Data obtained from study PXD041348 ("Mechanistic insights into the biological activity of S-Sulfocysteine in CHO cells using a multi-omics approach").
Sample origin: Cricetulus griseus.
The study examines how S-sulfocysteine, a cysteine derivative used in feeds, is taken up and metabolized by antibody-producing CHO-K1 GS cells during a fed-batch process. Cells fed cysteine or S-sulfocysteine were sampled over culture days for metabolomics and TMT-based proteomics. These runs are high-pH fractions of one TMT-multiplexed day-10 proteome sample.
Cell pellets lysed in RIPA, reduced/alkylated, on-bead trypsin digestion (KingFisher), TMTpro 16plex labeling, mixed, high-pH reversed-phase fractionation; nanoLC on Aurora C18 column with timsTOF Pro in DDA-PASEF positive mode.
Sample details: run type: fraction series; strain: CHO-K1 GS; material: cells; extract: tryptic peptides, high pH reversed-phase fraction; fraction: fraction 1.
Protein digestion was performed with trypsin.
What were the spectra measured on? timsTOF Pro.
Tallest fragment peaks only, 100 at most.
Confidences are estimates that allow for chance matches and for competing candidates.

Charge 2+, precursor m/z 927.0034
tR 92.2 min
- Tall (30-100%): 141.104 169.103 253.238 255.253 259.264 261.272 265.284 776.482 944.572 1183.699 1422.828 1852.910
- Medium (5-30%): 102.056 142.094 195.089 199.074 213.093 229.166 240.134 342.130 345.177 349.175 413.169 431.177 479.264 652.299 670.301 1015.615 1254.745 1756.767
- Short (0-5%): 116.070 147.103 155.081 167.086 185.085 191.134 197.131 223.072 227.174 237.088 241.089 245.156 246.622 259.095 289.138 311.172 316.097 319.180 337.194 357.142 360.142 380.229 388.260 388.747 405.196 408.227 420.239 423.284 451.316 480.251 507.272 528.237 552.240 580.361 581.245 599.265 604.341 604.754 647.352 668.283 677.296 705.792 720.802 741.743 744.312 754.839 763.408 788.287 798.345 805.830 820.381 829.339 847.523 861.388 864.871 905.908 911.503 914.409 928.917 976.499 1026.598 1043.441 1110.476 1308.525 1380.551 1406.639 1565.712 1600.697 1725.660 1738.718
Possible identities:
  [+42.0106]-SETAPAAPAAPAPVEK[+304.2071] - 99%
Mods: acetylation on the N-terminus and a TMTpro tag on K16
Backbone bonds with an ion: 12 of 15
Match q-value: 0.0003
Observed mass: 1851.992 Da
Peak annotations: 102.056 is a1; 240.134 is internal APA; 259.095 is b2; 311.172 is internal APAA; 342.130 is b3-H2O; 360.142 is b3; 408.227 is internal PAAPA; 413.169 is b4-H2O; 431.177 is b4; 451.316 is y1; 479.264 is internal PAAPAA; 528.237 is b5; 580.361 is y2; 581.245 is b6-H2O; 599.265 is b6; 652.299 is b7-H2O; 670.301 is b7; 776.482 is y4; 820.381 is b9-H2O; 847.523 is y5; 944.572 is y6; 1015.615 is y7; 1183.699 is y9; 1254.745 is y10; 1422.828 is y12